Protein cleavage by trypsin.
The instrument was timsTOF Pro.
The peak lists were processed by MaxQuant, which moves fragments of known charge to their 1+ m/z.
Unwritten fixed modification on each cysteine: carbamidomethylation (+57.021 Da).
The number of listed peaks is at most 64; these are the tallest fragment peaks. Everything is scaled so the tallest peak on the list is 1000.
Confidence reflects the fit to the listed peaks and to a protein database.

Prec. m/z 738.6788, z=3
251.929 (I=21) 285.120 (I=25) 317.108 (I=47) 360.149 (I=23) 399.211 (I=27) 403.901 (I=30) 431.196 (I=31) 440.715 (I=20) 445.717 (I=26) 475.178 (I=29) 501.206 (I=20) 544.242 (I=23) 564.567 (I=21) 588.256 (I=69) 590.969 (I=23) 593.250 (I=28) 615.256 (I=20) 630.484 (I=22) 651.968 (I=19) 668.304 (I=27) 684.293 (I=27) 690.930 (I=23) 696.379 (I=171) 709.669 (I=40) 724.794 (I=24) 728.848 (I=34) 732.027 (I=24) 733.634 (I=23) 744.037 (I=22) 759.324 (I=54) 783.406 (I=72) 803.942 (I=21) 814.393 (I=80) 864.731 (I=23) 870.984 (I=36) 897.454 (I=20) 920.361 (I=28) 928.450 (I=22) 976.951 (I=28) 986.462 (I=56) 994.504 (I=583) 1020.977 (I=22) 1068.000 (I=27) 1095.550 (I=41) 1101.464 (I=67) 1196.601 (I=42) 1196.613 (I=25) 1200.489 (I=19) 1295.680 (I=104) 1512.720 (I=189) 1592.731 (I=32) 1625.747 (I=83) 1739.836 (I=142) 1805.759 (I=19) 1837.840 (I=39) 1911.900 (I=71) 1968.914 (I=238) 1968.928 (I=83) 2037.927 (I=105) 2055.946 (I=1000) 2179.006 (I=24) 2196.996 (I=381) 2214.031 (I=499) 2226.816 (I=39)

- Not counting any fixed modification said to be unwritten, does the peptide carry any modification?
  No, there is none to report.

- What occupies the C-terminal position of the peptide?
  Arginine [R].

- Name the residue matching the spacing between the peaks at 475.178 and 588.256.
  gap=113.078; residue=leucine or isoleucine (L/I); residue mass=113.084

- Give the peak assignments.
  {"399.211": "y3 +HSR", "696.379": "y6 +PSL", "783.406": "y7 +S", "897.454": "y8 +N", "994.504": "y9 +P", "1095.550": "y10 +T", "1196.601": "y11 +T", "1295.680": "y12 +V", "1512.720": "y14 +GC", "1739.836": "y16 +LN", "1911.900": "y18 +GD", "1968.914": "y19 +G", "2055.946": "y20 +S", "709.669": "y21+++ +A", "360.149": "b5", "475.178": "b6 +D", "588.256": "b7 +L", "759.324": "b9 +NG", "976.951": "b20++", "440.715": "y8-NH3++", "1837.840": "y17-NH3", "2037.927": "y20-H2O", "285.120": "b4-H2O", "684.293": "b8-H2O", "1101.464": "b12-H2O", "317.108": "internal SGGD"}

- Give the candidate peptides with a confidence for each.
  SASGGDLNGCVTTPNSPSLHSR [99%]